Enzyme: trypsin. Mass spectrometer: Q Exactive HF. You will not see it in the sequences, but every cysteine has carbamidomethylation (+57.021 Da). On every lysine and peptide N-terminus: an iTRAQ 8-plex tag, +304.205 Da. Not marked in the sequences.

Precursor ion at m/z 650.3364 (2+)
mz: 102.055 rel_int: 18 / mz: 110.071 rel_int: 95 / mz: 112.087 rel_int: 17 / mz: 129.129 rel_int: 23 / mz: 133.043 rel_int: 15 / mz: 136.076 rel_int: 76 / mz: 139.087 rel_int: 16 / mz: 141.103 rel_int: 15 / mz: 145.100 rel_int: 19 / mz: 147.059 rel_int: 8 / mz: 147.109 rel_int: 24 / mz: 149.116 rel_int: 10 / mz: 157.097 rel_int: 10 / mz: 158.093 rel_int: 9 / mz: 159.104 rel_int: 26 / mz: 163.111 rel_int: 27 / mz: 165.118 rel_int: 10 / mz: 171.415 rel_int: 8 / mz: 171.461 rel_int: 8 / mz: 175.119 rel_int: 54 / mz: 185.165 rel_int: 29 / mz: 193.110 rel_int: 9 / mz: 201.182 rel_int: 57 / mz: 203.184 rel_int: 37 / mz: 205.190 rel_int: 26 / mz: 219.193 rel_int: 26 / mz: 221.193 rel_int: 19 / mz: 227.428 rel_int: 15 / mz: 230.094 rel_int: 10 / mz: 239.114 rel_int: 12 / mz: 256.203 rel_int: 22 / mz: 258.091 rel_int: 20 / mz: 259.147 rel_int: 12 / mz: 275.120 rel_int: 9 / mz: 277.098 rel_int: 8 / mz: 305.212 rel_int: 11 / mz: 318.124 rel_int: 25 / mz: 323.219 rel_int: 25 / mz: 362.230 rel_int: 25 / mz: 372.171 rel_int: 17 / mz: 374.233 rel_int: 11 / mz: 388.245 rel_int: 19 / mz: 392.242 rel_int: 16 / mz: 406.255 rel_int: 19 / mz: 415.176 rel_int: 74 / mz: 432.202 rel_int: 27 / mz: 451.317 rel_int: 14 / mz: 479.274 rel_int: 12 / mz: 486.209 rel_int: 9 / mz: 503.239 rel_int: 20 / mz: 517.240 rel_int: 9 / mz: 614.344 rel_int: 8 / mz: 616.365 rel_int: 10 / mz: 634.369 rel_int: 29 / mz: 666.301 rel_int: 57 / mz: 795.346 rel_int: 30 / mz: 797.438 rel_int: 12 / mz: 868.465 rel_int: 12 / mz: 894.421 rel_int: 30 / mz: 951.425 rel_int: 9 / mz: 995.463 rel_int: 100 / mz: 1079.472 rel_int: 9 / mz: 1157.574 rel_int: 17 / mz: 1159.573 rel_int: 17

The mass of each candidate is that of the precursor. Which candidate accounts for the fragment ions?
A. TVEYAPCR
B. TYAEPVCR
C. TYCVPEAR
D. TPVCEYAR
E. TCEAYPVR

Option A: TVEYAPCR. Ion types: b and y; matched: 10 for A, 3 for B, 3 for C, 3 for D and 3 for E.

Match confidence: very strong, 99%
Ion assignments: 102.06 [E immonium] | 112.09 [R-NH3 immonium] | 133.04 [C(cam) immonium] | 136.08 [Y immonium] | 158.09 [y1-NH3] | 175.12 [y1] | 305.21 [cleaved tag] | 318.12 [y2-NH3] | 406.26 [b1] | 415.18 [y3-NH3] | 432.20 [y3] | 486.21 [y4-NH3] | 503.24 [y4] | 616.37 [b3-H2O] | 634.37 [b3] | 666.30 [y5] | 795.35 [y6] | 797.44 [b4] | 868.47 [b5] | 894.42 [y7]